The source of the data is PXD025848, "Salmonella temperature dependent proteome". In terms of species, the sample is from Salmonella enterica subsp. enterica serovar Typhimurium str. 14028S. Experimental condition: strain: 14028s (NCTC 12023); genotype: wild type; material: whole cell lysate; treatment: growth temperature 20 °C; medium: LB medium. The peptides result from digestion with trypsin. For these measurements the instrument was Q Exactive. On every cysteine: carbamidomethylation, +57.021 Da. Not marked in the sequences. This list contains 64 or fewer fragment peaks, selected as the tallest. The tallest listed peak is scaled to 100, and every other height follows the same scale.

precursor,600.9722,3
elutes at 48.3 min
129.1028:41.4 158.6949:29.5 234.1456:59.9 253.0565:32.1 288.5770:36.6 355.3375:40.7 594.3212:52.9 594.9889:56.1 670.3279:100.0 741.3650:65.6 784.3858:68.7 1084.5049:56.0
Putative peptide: ARNEAQAHYLNAIDSK [60%] or something unlisted [40%]
Precursor neutral mass: 1799.895 Da
Marked peaks: 234.1456 = y2 +SK, 670.3279 = b6, 741.3650 = b7 +A, 784.3858 = b14²⁺, 129.1028 = y1-H2O